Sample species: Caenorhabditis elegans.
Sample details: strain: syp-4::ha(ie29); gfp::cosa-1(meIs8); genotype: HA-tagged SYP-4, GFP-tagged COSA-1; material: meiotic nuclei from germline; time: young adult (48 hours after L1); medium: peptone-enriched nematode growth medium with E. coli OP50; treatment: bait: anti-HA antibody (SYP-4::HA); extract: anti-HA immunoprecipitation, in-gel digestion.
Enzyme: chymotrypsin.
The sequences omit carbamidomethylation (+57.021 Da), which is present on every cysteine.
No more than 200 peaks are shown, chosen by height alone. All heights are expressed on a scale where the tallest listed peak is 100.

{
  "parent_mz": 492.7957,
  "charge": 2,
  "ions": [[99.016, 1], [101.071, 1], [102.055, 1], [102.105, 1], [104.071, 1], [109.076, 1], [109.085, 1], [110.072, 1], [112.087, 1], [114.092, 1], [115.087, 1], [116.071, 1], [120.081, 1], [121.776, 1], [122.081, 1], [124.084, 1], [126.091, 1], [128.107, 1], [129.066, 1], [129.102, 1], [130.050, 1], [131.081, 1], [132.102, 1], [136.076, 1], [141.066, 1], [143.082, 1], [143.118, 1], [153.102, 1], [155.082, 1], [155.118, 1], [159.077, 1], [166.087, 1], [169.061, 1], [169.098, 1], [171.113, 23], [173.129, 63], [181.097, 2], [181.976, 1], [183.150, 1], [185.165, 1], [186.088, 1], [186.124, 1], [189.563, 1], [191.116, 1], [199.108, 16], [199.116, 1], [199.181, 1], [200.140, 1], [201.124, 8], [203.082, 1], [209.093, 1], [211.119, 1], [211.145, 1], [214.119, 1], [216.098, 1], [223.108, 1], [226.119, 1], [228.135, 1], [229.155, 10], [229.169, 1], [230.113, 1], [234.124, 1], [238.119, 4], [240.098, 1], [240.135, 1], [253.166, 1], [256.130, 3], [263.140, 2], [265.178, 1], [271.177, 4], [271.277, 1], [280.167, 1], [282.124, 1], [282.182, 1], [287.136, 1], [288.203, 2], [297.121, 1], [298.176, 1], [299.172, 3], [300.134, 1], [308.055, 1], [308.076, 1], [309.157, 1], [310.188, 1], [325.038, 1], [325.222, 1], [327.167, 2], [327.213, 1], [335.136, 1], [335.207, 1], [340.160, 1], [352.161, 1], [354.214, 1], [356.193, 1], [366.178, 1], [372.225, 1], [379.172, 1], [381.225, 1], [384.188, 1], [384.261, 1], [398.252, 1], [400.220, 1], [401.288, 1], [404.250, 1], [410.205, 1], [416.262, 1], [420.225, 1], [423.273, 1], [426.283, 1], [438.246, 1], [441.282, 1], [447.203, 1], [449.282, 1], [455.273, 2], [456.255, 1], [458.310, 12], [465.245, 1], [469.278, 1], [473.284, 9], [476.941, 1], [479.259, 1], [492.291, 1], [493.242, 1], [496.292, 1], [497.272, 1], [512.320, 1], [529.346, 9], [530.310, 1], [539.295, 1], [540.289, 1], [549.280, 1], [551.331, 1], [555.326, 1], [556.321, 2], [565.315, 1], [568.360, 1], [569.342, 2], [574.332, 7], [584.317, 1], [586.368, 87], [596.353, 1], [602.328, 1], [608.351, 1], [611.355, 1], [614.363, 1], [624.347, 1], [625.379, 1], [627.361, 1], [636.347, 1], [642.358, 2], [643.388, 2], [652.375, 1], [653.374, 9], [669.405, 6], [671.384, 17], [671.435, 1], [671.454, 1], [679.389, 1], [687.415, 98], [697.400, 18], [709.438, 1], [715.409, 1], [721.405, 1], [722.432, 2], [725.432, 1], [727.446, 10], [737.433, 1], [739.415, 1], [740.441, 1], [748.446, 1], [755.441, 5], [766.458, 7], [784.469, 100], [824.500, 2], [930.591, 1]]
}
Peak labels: 101.071: int(GA-CO), 112.087: immonium R-NH3, 114.092: y1-H2O, 129.066: int(GA), 131.081: int(TG-CO), 132.102: y1, 141.066: int(TG-H2O), 143.118: int(GI-CO), 159.077: int(TG), 171.113: int(GI), 173.129: a2, 181.097: int(PT-H2O), 183.150: int(LP-CO), 186.088: int(GAG), 199.108: int(PT), 201.124: b2, 211.145: int(LP), 230.113: int(TGA), 238.119: int(PTG-H2O), 256.130: int(PTG), 265.178: y5++, 271.177: y2-NH3, 280.167: b3-H2O, 287.136: int(TGAG), 288.203: y2, 298.176: b3, 299.172: int(GAGI), 327.167: int(PTGA), 327.213: int(GIR), 335.207: y7-H2O++, 384.188: int(PTGAG), 384.261: y3-NH3, 398.252: int(AGIR), 401.288: y3, 441.282: y4-NH3, 449.282: y9++, 458.310: y4, 497.272: int(PTGAGI), 512.320: y5-NH3, 529.346: y5, 569.342: y6-NH3, 586.368: y6, 669.405: y7-H2O, 687.415: y7, 766.458: y8-H2O, 784.469: y8
Plausible peptides:
#1 SLPTGAGIRL	99%
Modifications: none; Molecular formula: C43H77N13O13; Theoretical neutral mass: 983.5764 Da; Precursor error: +0.5 ppm; Intensity explained: 76%; Cleavages seen: 9 of 9; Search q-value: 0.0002; Order taken from the database: none